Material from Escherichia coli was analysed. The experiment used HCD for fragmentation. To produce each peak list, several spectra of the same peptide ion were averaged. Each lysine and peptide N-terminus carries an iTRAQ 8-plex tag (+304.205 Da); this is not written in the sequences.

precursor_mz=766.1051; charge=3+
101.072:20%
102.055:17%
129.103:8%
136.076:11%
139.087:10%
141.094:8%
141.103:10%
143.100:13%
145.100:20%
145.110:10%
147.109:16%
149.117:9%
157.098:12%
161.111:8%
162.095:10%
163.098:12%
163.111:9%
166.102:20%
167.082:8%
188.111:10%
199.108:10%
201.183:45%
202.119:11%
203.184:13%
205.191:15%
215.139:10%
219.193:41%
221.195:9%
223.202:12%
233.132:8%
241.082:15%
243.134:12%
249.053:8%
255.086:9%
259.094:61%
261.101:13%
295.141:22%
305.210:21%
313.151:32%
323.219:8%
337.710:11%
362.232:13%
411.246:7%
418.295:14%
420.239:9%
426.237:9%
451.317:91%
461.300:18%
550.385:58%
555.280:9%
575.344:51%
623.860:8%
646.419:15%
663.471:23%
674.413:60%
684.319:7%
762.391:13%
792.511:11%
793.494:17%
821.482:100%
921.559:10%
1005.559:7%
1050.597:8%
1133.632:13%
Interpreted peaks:
- b5, 821.482
- y1, 451.317
- b4, 674.413
- y2, 550.385
- b3, 575.344
- int. PSQ, 313.151
- y3, 663.471
- int. PSQ-H2O, 295.141
- whole tag, 305.210
- imm(Q), 101.072
- b2, 461.300
- imm(E), 102.055
- a5, 793.494
- a4, 646.419
- b1, 362.232
- b8, 1133.632
- y4, 792.511
- y5, 921.559
- int. PSQLE, 555.280
- int. PSQL, 426.237
- y6, 1050.597
- b7, 1005.559
- int. PSQLEE, 684.319
Peptide: GVNVFPSQLEEEIVK
Reliability: 0.99
Close rivals: none in contention
PTMs: only the fixed ones | Formula: C90[13C]14H170N24[15N]2O31 | Monoisotopic mass: 2295.2936 Da | Share of listed intensity explained: 53% | Backbone bonds with an ion: 13 of 14 | Taxon: Escherichia coli | Residues the ladder does not order: P6-S7